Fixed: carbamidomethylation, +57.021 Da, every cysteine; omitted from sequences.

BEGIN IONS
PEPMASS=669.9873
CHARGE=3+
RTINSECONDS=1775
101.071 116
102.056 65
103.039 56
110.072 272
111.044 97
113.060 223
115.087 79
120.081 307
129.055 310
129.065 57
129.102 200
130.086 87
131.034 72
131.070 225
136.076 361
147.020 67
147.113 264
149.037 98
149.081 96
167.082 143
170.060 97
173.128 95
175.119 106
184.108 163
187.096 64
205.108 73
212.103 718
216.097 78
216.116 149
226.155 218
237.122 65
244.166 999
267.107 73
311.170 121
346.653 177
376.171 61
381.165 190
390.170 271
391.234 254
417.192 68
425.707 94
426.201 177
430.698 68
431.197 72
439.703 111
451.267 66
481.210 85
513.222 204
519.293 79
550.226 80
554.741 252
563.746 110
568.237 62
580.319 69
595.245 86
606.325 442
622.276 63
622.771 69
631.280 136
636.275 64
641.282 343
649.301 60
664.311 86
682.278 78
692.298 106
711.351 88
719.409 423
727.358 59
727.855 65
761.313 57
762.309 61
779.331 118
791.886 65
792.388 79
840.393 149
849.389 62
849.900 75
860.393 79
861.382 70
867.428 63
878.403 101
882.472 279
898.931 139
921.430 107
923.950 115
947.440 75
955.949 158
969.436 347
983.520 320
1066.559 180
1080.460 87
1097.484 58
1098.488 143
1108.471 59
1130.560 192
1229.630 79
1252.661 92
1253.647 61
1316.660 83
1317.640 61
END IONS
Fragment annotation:
147.113: y1 +K
244.166: y2 +P
391.234: y3 +F
519.293: y4 +Q
606.325: y5 +S
719.409: y6 +L
882.472: y7 +Y
983.520: y8 +T
1130.560: y9 +M(+15.99)
1229.630: y10 +V
1316.660: y11 +S
727.358: y12^2+ +H
791.886: y13^2+ +E
849.389: y14^2+ +D
898.931: y15^2+ +V
955.949: y16^2+ +N
212.103: b2 +PN
311.170: b3 +V
426.201: b4 +D
692.298: b6 +EH
346.653: b6^2+
779.331: b7 +S
390.170: b7^2+
878.403: b8 +V
439.703: b8^2+
513.222: b9^2+ +M(+15.99)
563.746: b10^2+ +T
129.102: y1-H2O
130.086: y1-NH3
226.155: y2-H2O
1066.559: y9-CH4SO
1252.661: y11-CH4SO
840.393: y14-H2O^2+
923.950: y16-CH4SO^2+
947.440: y16-NH3^2+
761.313: b7-H2O
762.309: b7-NH3
381.165: b7-H2O^2+
860.393: b8-H2O
861.382: b8-NH3
430.698: b8-H2O^2+
1108.471: b10-H2O
554.741: b10-H2O^2+
636.275: b11-H2O^2+
184.108: a2
664.311: precursor-NH3^3+
216.097: internal-SQ
267.107: internal-EH
101.071: Q immonium
102.056: E immonium
110.072: H immonium
120.081: F immonium
136.076: Y immonium
431.197: b8-H2O^2+ isotope
727.855: y12^2+ isotope
792.388: y13^2+ isotope
Leading candidate: PNVDEHSVM(+15.99)TYLSQFPK (confidence 99%)
Mods: oxidation on M9 | Molecular formula: C89H134N22O29S | Theoretical neutral mass: 2006.9408 Da | Intensity explained: 68% | Cleavages seen: 16 of 16 | Measured neutral mass: 2006.940 Da

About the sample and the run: The analysed material came from Homo sapiens. Conditions of this sample: material: high density lipoprotein (HDL) particles; clinical group: healthy control; fraction: SCX salt step 100 mM; method: 2D SCX/RP LC-MS/MS, Q Exactive. The peptide ions were fragmented by HCD.